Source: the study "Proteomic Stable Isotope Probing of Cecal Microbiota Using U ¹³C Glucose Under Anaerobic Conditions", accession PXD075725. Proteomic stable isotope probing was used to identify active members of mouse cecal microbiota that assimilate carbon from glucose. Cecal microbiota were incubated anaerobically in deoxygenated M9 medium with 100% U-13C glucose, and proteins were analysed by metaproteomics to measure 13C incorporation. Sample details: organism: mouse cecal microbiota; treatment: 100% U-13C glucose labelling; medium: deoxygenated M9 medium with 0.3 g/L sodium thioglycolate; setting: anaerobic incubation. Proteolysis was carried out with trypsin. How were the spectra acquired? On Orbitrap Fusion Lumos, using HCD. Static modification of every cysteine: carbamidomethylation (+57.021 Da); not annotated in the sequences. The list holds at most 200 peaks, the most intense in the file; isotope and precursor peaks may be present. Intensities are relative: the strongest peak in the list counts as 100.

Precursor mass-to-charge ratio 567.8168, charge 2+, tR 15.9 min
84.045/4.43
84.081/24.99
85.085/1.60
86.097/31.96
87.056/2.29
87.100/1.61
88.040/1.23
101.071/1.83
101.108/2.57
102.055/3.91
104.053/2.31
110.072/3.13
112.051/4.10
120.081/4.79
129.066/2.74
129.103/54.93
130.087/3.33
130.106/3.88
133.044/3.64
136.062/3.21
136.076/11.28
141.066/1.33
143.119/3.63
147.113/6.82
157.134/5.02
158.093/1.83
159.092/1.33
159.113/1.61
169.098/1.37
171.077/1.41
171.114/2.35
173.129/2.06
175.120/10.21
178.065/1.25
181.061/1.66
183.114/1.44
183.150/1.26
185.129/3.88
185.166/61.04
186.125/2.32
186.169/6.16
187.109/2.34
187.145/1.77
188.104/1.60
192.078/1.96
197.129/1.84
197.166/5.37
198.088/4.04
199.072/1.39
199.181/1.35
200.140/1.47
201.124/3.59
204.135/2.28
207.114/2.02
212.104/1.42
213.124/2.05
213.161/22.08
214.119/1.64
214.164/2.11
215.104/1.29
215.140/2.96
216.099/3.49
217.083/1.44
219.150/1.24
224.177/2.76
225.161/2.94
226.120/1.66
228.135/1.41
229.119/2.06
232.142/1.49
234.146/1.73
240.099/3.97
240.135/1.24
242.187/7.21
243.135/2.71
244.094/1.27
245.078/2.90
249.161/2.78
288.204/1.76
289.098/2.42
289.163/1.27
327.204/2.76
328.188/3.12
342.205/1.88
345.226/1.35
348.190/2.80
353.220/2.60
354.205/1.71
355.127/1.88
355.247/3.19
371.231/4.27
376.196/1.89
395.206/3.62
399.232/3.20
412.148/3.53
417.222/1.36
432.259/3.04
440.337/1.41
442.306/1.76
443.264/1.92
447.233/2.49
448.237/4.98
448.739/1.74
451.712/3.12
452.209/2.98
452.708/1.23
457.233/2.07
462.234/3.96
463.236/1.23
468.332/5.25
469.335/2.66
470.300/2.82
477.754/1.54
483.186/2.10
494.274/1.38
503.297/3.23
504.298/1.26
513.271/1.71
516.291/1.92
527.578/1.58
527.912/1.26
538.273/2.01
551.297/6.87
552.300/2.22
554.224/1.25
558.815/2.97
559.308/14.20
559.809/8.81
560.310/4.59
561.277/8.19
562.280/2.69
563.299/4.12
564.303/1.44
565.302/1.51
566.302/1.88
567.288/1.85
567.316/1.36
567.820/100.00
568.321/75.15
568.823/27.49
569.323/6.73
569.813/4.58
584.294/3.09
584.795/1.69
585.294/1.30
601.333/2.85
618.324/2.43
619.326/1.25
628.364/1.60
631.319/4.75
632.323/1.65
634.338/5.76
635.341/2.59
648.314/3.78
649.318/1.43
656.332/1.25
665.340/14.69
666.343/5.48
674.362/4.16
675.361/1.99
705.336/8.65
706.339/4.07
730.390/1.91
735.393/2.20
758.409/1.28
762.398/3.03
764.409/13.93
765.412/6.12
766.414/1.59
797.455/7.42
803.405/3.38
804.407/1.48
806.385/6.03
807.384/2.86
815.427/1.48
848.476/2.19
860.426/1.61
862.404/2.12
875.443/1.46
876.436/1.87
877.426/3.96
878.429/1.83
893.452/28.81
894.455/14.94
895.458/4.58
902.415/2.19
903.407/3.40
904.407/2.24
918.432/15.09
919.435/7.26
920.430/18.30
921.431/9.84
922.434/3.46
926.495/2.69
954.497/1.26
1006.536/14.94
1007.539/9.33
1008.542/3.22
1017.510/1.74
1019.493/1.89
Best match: KLEVNGVGYR (99%)
Mods: none | Precursor error: -0.2 ppm | Intensity explained: 48% | Backbone bonds with an ion: 9 of 9 | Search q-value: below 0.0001 | Residues whose order the peaks leave open: none
Fragment annotation: 175.120 -> y1+, 395.206 -> y3+, 494.274 -> y4+, 551.297 -> y5+, 665.340 -> y6+, 764.409 -> y7+, 893.452 -> y8+, 447.233 -> y8++, 1006.536 -> y9+, 242.187 -> b2+, 371.231 -> b3+, 470.300 -> b4+, 797.455 -> b8+, 399.232 -> b8++, 158.093 -> y1-NH3+, 648.314 -> y6-NH3+, 875.443 -> y8-H2O+, 224.177 -> b2-H2O+, 225.161 -> b2-NH3+, 353.220 -> b3-H2O+, 354.205 -> b3-NH3+, 101.108 -> a1+, 442.306 -> a4+, 558.815 -> precursor-H2O++, 559.308 -> precursor-NH3++, 567.820 -> precursor++, 214.119 -> int GVG, 342.205 -> int LEV, 84.045 -> E-H2O immonium, 84.081 -> K-NH3 immonium, 86.097 -> L/I immonium, 87.056 -> N immonium, 102.055 -> E immonium, 136.076 -> Y immonium, 85.085 -> K-NH3 immonium isotope, 87.100 -> L/I immonium isotope, 552.300 -> y5+ isotope, 559.809 -> precursor-NH3++ isotope, 560.310 -> precursor-NH3++ 2nd isotope, 568.321 -> precursor++ isotope, 568.823 -> precursor++ 2nd isotope, 569.323 -> precursor++ 3rd isotope, 649.318 -> y6-NH3+ isotope, 666.343 -> y6+ isotope, 765.412 -> y7+ isotope, 766.414 -> y7+ 2nd isotope, 894.455 -> y8+ isotope, 895.458 -> y8+ 2nd isotope, 1007.539 -> y9+ isotope, 1008.542 -> y9+ 2nd isotope